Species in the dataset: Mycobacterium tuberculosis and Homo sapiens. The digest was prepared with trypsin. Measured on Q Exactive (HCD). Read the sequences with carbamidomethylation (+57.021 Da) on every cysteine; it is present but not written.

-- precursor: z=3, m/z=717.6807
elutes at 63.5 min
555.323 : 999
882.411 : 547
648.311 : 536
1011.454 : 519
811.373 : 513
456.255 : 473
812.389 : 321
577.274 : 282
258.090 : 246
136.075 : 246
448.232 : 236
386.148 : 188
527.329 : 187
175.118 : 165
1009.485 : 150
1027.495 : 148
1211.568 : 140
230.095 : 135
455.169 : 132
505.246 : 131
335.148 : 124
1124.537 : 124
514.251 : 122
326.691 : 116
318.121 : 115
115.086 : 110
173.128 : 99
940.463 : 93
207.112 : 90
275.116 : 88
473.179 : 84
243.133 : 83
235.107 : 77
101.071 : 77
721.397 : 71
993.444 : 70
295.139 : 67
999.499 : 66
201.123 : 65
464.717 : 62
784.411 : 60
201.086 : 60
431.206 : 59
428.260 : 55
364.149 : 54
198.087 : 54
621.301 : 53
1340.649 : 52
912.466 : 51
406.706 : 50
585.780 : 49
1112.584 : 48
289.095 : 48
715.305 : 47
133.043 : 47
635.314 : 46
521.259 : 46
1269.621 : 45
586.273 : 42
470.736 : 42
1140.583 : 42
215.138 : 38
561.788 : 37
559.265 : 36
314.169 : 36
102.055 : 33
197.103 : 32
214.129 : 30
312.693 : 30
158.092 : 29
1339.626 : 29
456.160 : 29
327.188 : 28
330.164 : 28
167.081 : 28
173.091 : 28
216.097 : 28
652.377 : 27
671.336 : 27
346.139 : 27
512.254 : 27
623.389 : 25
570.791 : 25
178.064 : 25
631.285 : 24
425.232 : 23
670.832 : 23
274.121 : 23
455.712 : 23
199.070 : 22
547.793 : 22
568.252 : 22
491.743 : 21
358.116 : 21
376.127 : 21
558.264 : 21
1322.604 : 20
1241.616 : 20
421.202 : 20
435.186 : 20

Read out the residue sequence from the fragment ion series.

The 3+ precursor ion, m/z 717.6807, has neutral mass 2150.020 Da.

y series read C-terminus first; origin at water plus a proton (19.018):
y1 175.118: +156.100 = R
y2 335.148: +160.030 = C(+57.02)
y3 448.232: +113.084 = L/I
y4 577.274: +129.042 = E
y5 648.311: +71.037 = A
y6 811.373: +163.062 = Y
y7 882.411: +71.038 = A
y8 1011.454: +129.043 = E
y9 1124.537: +113.083 = L/I
y10 1211.568: +87.031 = S
y11 1339.626: +128.058 = Q
From the final y ion to the full peptide (MH+): 811.40 = a stretch of undetermined residues

b ladder (N-terminus first), start = proton (1.007):
b2 214.129: +213.122 = a gap (could be G + R, or N + V, in either order)
b4 456.255: +242.126 = a gap (could be E + L/I, or K + N, in either order)
b5 555.323: +99.068 = V
b6 652.377: +97.054 = P
b8 940.463: +288.086 = a gap (could be C(+57.02) + Q, in either order)
b9 1027.495: +87.032 = S
b10 1140.583: +113.088 = L/I
b11 1269.621: +129.038 = E
b12 1340.649: +71.028 = A

Given the precursor mass, the b ion at 652.377 and the y ion at 1339.626 break bonds that are 160.03 apart: C(+57.02)

That gives [213.122][242.126]VPCQSLEAYAELCR; these steps do not settle the rest. Leu and Ile weigh the same, so both are written L.

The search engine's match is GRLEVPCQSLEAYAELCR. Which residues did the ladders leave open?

The gap of 213.122 is GR, calculated 213.123.
The gap of 242.126 is LE, calculated 242.127.
Whole peptide: calculated 2150.025 Da, measured 2150.020.

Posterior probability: 99%
Peak assignments:
101.071  Q immonium
102.055  E immonium
133.043  C(cam) immonium
136.075  Y immonium
158.092  y1-NH3+
173.091  EA-CO internal
173.128  SL-CO internal
175.118  y1+
197.103  b2-NH3+
198.087  QS-H2O internal
201.086  EA internal
201.123  SL internal
207.112  AY-CO internal
214.129  b2+
215.138  LE-CO internal
216.097  QS internal
230.095  PC-CO internal
235.107  AY internal
243.133  LE internal
258.090  PC internal
274.121  LC internal
289.095  CQ internal
314.169  LEA internal
318.121  y2-NH3+
326.691  b6++
330.164  SLE internal
335.148  y2+
346.139  EAY-H2O internal
358.116  CQS-H2O internal
364.149  EAY internal
376.127  CQS internal
386.148  PCQ internal
406.706  b7++
428.260  a4+
431.206  y3-NH3+
435.186  EAYA internal
448.232  y3+
456.255  b4+
470.736  b8++
473.179  PCQS internal
505.246  b9-H2O++
514.251  b9++
527.329  a5+
555.323  b5+
559.265  y4-H2O+
561.788  b10-H2O++
570.791  b10++
577.274  y4+
631.285  y5-NH3+
635.314  b11++
648.311  y5+
652.377  b6+
670.832  b12++
671.336  b12++ 13C
715.305  PCQSLE internal
811.373  y6+
882.411  y7+
912.466  a8+
940.463  b8+
993.444  y8-H2O+
999.499  a9+
1009.485  b9-H2O+
1011.454  y8+
1027.495  b9+
1112.584  a10+
1124.537  y9+
1140.583  b10+
1211.568  y10+
1269.621  b11+
1322.604  y11-NH3+
1339.626  y11+
1340.649  b12+